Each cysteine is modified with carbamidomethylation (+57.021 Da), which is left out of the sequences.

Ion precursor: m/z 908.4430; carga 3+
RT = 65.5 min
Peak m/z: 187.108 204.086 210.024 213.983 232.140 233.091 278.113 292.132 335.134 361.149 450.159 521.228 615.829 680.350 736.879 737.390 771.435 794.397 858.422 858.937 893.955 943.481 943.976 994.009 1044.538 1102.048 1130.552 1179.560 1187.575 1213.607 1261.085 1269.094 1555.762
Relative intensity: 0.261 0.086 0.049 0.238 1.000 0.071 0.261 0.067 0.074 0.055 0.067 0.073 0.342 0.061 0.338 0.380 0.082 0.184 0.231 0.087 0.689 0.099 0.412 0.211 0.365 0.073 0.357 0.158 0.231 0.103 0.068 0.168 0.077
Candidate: SVYNGDTTVAQDLEPERITISSDGR
Certainty: firm
PTMs: none
Chemical formula: C113H183N33O45
Precursor error: +1.0 ppm
Explained intensity: 74%
Source protein: Choice-of-anchor I domain-containing protein (DPMN_115199, A0A9D4QSF2)
Taxon: Dreissena polymorpha
Precursor neutral mass: 2722.307 Da
Ions assigned: 232.140 = y2; 615.829 = y11(2+); 680.350 = y12(2+); 736.879 = y13(2+); 794.397 = y14(2+); 858.422 = y15(2+); 893.955 = y16(2+); 943.481 = y17(2+); 994.009 = y18(2+); 1044.538 = y19(2+); 1130.552 = y21(2+); 1187.575 = y22(2+); 1269.094 = y23(2+); 187.108 = b2; 521.228 = b5; 1102.048 = b20(2+); 1213.607 = y11-NH3; 278.113 = YN internal; 335.134 = YNG internal; 450.159 = YNGD internal

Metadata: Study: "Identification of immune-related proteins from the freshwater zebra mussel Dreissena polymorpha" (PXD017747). Biological source: Dreissena polymorpha. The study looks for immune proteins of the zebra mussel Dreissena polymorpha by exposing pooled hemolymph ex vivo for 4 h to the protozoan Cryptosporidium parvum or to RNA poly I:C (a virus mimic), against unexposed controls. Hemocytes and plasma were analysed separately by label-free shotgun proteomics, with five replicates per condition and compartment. Proteins were proteolysed with trypsin. Spectra from Q Exactive HF.